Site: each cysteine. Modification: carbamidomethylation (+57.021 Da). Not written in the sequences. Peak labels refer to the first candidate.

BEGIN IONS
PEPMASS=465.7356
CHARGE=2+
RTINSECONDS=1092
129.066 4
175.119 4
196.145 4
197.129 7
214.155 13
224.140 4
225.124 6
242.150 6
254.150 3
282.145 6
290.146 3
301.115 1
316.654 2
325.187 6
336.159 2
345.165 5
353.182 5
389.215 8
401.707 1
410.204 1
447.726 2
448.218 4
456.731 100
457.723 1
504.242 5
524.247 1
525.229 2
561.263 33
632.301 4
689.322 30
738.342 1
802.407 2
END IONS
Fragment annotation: y(1) +R at 175.12, y(2) +D at 290.15, y(3) +V at 389.22, y(4) +D at 504.24, y(5) +G at 561.26, y(6) +A at 632.30, y(6)^2+ at 316.65, y(7) +G at 689.32, y(7)^2+ at 345.17, y(8) +L at 802.41, y(8)^2+ at 401.71, b(2) +QL at 242.15, y(7)-H2O^2+ at 336.16, b(2)-H2O at 224.14, b(2)-NH3 at 225.12, b(3)-NH3 at 282.15, b(4)-NH3 at 353.18, b(5)-NH3 at 410.20, b(6)-H2O at 524.25, b(6)-NH3 at 525.23, b(8)-H2O at 738.34, a(2) at 214.16, p-H2O^2+ at 456.73, int(GA) at 129.07, int(GAGD) at 301.12
ID: QLGAGDVDR, very high
Modified residues: none
Calculated mass: 929.4567 Da
Error: -0.0 ppm
Bonds covered: 8 of 8

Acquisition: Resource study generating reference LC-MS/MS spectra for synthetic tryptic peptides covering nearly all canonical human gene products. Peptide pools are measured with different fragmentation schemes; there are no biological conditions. Conditions of this sample: run type: standard. The method of fragmentation was HCD. Sample: chemically synthesised peptides.